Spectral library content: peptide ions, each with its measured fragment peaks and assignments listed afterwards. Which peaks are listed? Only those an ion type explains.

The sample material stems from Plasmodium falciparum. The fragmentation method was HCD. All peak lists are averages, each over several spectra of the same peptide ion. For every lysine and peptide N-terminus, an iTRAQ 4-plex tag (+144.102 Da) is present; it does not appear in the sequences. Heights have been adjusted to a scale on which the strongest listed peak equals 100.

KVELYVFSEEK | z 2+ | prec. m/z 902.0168
136.076 13 imm(Y)
145.108 25 intact tag
291.216 100 y1
402.249 16 y2-H2O
417.307 22 b1
420.259 46 y2
461.287 8 b5 2+
488.381 11 a2
510.821 6 b6 2+
516.376 21 b2
531.290 7 y3-H2O
549.305 17 y3
617.424 8 a3
636.334 41 y4
645.419 54 b3
730.513 12 a4
758.504 51 b4
783.403 50 y5
882.473 31 y6
893.013 19 precursor-H2O 2+
893.577 10 a5
921.568 50 b5
1020.636 35 b6
1045.534 29 y7
1158.621 17 y8
1167.704 13 b7
1236.723 5 b8-H2O
1287.663 19 y9
1383.785 6 b9
1386.731 19 y10
1512.821 5 b10
Chance of being right: 99%

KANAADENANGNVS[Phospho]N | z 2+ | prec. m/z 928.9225
202.083 21 y2-H3PO4
301.151 55 y3-H3PO4
415.195 16 y4-H3PO4
472.216 28 y5-H3PO4
494.771 22 b7 2+
551.792 57 b8 2+
587.310 41 b9 2+
602.388 44 b3
644.328 17 b10 2+
673.425 44 b4
744.463 39 b5
859.491 100 b6
988.533 28 b7
1102.576 39 b8
1173.615 27 b9
Chance of being right: 99%

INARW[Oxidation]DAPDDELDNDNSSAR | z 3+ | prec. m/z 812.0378
300.190 14 b4 2+
458.740 75 b6 2+
494.259 19 b7 2+
534.263 22 y5
599.375 21 b4
600.302 28 b9 2+
657.810 47 b10 2+
722.329 38 b11 2+
724.293 11 y13 2+
778.868 16 b12 2+
806.027 55 precursor-H2O 3+
806.362 100 precursor-NH3 3+
836.385 23 b13 2+
878.354 35 y8
909.359 13 y16-H2O 2+
909.863 18 y16-NH3 2+
916.470 13 b6
950.916 10 b15 2+
951.431 10 b15 2+ isotope
987.514 12 b7
991.422 13 y9
1088.952 20 y19 2+
1120.487 22 y10
1235.495 17 y11
1518.630 10 y14
Chance of being right: 99%

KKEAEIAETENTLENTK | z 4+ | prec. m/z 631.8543
145.108 16 intact tag
215.140 13 internal TL
216.098 13 internal NT
291.216 47 y1
392.264 51 y2
473.286 36 internal KEA
489.279 20 y3-NH3
506.307 74 y3
509.818 54 b5 2+
566.361 45 b6 2+
592.996 22 b12 3+
601.879 55 b7 2+
617.339 34 y4-H2O
618.324 29 y4-NH3
635.349 100 y4
666.400 89 b8 2+
707.918 49 b9-H2O 2+
716.924 41 b9 2+
748.434 28 y5
772.442 31 b10-H2O 2+
781.446 63 b10 2+
838.467 81 b11 2+
879.987 48 b12-H2O 2+
888.992 21 b12 2+
Chance of being right: 99%